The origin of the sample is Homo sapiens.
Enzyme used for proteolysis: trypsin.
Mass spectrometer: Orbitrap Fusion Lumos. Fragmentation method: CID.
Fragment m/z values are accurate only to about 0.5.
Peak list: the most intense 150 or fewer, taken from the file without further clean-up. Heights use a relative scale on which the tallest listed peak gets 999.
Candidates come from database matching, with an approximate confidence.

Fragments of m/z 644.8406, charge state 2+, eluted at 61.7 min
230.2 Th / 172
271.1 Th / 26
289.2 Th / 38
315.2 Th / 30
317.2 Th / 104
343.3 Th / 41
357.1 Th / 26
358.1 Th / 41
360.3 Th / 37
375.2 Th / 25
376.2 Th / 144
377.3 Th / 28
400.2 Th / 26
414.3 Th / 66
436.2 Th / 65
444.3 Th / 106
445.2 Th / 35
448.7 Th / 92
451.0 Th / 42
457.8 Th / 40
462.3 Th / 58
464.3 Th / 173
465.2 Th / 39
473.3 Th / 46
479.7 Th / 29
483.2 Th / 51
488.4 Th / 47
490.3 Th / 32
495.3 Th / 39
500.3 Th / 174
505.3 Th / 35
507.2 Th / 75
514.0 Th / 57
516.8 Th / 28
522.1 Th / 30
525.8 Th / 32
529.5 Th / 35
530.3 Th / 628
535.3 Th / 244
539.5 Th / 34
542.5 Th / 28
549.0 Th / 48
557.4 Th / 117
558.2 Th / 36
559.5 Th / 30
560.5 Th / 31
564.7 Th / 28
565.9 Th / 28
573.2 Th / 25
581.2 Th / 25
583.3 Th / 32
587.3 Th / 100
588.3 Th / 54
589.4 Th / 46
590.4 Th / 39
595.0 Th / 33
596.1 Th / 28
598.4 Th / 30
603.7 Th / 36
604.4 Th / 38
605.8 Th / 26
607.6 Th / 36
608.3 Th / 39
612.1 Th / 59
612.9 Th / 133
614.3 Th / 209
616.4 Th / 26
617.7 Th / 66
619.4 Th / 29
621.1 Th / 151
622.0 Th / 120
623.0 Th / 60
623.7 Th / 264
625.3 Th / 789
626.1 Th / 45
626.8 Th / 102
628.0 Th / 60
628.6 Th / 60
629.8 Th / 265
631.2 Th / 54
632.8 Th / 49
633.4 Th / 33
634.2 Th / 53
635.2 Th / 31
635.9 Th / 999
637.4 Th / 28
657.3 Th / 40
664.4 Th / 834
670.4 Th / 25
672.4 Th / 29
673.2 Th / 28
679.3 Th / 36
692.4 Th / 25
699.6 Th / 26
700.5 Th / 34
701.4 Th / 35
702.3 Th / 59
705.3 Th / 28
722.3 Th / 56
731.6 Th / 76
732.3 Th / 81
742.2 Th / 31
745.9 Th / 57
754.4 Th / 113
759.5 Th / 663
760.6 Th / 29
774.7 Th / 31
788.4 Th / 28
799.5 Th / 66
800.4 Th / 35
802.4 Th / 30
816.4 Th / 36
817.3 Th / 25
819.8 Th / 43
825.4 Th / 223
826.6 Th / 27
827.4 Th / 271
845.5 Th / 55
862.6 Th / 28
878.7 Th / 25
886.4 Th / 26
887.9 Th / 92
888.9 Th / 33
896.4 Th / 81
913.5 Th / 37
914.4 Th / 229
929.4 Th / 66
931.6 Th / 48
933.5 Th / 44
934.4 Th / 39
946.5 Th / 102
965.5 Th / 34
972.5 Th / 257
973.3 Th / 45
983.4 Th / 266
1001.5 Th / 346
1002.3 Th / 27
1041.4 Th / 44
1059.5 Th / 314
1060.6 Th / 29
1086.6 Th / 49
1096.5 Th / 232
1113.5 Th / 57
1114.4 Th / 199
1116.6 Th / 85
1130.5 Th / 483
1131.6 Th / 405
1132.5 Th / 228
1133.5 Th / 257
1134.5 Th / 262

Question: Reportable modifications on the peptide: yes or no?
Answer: Yes; a TMT 6/10/11-plex tag on the N-terminus.

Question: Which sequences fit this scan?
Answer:
#1 [TMT6plex]-SFAEYSSLR, probability 0.99

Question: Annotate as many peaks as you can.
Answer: 375.2 -> y3 +SLR | 462.3 -> y4 +S | 625.3 -> y5 +Y | 754.4 -> y6 +E | 825.4 -> y7 +A | 972.5 -> y8 +F | 317.2 -> b1 +[TMT6plex]-S | 464.3 -> b2 +F | 535.3 -> b3 +A | 664.4 -> b4 +E | 827.4 -> b5 +Y | 914.4 -> b6 +S | 1001.5 -> b7 +S | 1114.4 -> b8 +L | 271.1 -> y2-NH3 | 444.3 -> y4-H2O | 608.3 -> y5-NH3 | 896.4 -> b6-H2O | 983.4 -> b7-H2O | 1096.5 -> b8-H2O | 289.2 -> a1 | 635.9 -> p-H2O^2 | 465.2 -> b2 M+1 | 826.6 -> y7 M+1 | 973.3 -> y8 M+1

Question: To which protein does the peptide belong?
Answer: Zinc finger protein 410 (ZNF410, Q86VK4), residues 319 to 327.